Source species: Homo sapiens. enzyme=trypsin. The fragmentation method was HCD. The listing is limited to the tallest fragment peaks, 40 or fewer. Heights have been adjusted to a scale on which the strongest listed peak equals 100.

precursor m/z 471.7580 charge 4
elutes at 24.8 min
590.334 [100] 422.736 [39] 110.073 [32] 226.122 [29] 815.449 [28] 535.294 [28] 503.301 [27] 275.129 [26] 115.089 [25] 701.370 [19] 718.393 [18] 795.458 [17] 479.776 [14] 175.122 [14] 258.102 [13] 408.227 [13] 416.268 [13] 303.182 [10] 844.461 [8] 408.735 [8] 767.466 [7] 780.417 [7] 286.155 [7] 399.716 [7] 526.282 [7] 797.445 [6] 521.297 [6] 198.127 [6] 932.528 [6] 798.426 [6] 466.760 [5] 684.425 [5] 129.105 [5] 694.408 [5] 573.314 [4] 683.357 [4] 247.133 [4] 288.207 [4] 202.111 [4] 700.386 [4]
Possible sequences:
1. HHTLRQAPQPQSSLQR (confidence 99%)
PTMs: none
Calculated mass: 1882.9874 Da
Matched intensity: 75%
Source protein: Transcriptional repressor p66-beta (GATAD2B, Q8WXI9)
Species: Homo sapiens
Measured neutral mass: 1883.003 Da
Order not fixed by the main ion series: T3-A7, P8-Q9
Assigned peaks:
590.33  y5
422.74  b7++
110.07  H immonium
226.12  internal PQ
815.45  y7
535.29  b9++
503.30  y4
275.13  b2
701.37  y6-NH3
718.39  y6
175.12  y1
408.23  y7++
416.27  y3
303.18  y2
844.46  b7
286.16  y2-NH3
399.72  y7-NH3++
797.45  y7-H2O
198.13  internal PQ-CO
798.43  y7-NH3
247.13  a2
700.39  y6-H2O